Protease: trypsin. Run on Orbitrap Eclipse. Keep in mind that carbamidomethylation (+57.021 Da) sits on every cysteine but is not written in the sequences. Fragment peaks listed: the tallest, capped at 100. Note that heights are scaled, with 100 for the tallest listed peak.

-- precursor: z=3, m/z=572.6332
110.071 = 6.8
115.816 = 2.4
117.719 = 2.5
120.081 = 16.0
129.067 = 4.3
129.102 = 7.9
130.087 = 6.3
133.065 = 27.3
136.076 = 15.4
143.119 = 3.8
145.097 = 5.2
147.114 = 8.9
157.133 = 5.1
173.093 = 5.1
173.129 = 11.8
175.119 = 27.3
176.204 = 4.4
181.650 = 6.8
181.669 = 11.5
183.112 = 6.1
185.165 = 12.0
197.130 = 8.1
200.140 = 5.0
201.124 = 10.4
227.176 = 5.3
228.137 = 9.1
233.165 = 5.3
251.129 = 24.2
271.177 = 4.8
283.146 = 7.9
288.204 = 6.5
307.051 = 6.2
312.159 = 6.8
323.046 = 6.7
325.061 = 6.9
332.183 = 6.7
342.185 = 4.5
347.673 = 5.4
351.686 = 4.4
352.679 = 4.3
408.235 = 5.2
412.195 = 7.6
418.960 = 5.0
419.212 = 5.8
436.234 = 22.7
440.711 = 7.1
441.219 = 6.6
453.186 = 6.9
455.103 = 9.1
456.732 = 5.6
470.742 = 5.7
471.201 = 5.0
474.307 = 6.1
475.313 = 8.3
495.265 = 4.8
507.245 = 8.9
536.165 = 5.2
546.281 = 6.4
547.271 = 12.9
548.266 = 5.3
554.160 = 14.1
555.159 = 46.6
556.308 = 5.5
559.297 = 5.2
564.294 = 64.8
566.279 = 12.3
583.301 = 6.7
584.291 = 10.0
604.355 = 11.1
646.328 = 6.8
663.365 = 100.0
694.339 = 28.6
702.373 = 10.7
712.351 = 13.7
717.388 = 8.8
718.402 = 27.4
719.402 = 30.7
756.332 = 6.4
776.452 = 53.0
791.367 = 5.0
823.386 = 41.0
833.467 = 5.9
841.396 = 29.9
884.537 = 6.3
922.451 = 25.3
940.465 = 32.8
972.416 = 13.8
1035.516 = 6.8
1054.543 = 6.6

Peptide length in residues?
Its length is 14 residues.

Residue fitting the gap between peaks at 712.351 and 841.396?
That is a gap of 129.045, so it matches glutamate (E) (residue mass 129.043).

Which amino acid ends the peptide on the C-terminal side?
That is arginine (R).

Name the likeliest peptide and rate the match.
EFGHIQEVIVQNFR (99%)

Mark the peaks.
110.071 imm H | 120.081 imm F | 175.119 y1 | 200.140 int(VQ-CO) | 228.137 int(VQ) | 332.183 y5(2+) | 347.673 b6-H2O(2+) | 412.195 b7-H2O(2+) | 419.212 y3-NH3 | 436.234 y3 | 453.186 b4-H2O | 470.742 b8(2+) | 471.201 b4 | 546.281 y4-H2O | 547.271 y4-NH3 | 564.294 y4 | 566.279 b5-H2O | 584.291 b5 | 646.328 y5-NH3 | 663.365 y5 | 694.339 b6-H2O | 712.351 b6 | 776.452 y6 | 823.386 b7-H2O | 841.396 b7 | 922.451 b8-H2O | 940.465 b8

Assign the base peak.
Identity of m/z 663.365: y5 - the last 5 residues (VQNFR), charge 1+.

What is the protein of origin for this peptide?
FO synthase (fbiC, P9WP77), residues 283 to 296.

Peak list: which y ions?
y1, y3, y4, y5 and y6.